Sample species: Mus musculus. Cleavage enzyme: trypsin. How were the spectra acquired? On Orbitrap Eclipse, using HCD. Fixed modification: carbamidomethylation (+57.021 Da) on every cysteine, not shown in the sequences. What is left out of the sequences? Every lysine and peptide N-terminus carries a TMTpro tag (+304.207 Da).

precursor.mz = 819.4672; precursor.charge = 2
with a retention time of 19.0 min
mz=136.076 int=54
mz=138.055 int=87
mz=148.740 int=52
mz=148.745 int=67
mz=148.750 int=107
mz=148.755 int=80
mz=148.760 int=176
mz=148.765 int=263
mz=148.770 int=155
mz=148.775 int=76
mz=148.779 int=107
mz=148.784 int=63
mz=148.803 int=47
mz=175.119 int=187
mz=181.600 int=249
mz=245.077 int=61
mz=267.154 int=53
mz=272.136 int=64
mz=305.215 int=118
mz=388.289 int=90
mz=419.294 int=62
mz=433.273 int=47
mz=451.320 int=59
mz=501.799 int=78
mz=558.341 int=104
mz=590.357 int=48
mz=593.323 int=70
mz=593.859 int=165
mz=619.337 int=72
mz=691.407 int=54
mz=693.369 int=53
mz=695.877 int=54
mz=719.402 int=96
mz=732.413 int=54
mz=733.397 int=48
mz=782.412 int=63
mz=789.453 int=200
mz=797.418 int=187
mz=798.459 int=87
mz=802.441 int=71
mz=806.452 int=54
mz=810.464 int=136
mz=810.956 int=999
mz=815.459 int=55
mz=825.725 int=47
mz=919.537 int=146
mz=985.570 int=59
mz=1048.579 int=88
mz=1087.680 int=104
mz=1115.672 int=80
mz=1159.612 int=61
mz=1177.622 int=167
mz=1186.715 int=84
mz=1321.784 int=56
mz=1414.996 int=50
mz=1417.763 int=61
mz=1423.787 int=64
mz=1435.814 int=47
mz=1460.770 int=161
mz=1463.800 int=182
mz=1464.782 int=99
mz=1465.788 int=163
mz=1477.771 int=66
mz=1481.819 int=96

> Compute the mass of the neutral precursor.
1636.920 Da, the result of (m/z minus 1.00728) times 2.

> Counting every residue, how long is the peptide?
It has 11 residues.

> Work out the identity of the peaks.
y1 175.119
y6 693.369
y7 806.452
y8 919.537
y9 1048.579
y10 1177.622
b2 590.357
b3 719.402
b6++ 501.799
b7 1115.672
b7++ 558.341
b8 1186.715
b8++ 593.859
b10++ 732.413
y2-NH3 272.136
y10-H2O 1159.612
b4-NH3 815.459
b6-NH3 985.570
a3 691.407
a7 1087.680
precursor-H2O++ 810.464
precursor-NH3++ 810.956
Imm-Y 136.076
intact tag 305.215

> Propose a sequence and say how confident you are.
REELIGIAYNR (confident, 99%)

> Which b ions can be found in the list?
b2, b3, b6, b7, b8 and b10.

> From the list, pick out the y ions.
y1, y6, y7, y8, y9 and y10.